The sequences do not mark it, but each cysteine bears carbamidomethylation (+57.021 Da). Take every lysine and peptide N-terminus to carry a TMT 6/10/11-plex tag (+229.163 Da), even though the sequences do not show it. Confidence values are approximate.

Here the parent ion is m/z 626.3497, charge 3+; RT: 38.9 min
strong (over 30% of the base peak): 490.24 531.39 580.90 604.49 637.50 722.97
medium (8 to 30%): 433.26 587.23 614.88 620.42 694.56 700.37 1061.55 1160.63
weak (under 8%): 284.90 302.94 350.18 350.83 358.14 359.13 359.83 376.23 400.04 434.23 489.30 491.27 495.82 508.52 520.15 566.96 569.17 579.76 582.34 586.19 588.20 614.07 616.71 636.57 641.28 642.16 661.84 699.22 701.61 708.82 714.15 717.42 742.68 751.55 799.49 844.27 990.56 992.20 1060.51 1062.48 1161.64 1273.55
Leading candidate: QPWSDFAVLNGGK - high
Elemental formula: C81[13C]8H135N19[15N]2O23 | Calculated mass: 1876.0249 Da | Backbone bonds with an ion: 9 of 12 | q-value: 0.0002 | Stretches of unproven order: P2-W3, S4-F6
Identified fragments: b8++ = 580.90 | b9++ = 637.50 | b7++ = 531.39 | y4 = 604.49 | y3 = 490.24 | b11++ = 722.97 | parent-H2O+++ = 620.42 | y5-NH3 or a4 = 700.37 | y4-NH3 = 587.23 | y2 = 433.26 | b7 = 1061.55 | b8 = 1160.63 | b10++ = 694.56 | b7 isotope = 1062.48 | y5 = 717.42 | y1 = 376.23 | b6++ = 495.82 | y4-NH3 isotope = 588.20 | b8 isotope = 1161.64 | y3 isotope = 491.27 | y4-H2O = 586.19 | y6-NH3 = 799.49 | b1 = 358.14 | b3 = 641.28 | b3 isotope = 642.16 | y2 isotope = 434.23

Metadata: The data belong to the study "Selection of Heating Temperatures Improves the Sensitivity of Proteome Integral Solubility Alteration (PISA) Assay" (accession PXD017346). Origin (species): Homo sapiens. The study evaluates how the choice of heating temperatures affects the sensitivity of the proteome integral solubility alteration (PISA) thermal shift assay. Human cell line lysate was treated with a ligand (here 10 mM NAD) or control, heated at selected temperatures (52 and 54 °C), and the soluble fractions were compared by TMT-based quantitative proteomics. Recorded for this sample: material: cell line lysate. Proteins were subjected to digestion with trypsin. Instrument: Orbitrap Fusion; fragmentation: CID. Expect fragment mass errors of up to 0.5 m/z.